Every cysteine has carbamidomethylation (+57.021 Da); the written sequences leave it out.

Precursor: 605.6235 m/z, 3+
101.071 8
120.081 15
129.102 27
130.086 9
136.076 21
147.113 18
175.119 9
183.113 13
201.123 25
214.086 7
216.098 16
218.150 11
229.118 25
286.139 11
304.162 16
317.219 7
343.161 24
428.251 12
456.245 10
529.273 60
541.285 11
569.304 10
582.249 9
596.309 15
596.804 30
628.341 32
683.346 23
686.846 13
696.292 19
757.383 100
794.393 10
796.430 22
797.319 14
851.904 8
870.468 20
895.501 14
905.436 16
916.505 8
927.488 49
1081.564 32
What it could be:
1. TKLENGFDLTNYDER - 90%
Modified residues: none; Calculated mass: 1813.8483 Da; Precursor error: +0.2 ppm; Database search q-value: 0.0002; Measured neutral mass: 1813.849 Da; Order not fixed by the main ion series: T1-D8, L9-T10, Y12-D13
Fragment ions: imm(Y) 136.076; y5 696.292; y2 304.162; b8 905.436; imm(F) 120.081; y4 582.249; y1 175.119

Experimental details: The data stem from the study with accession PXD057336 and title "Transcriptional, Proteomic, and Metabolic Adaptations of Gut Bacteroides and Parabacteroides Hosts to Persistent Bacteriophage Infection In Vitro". The peptides come from proteins digested with trypsin. Fragmentation: HCD; instrument: Orbitrap Exploris 480.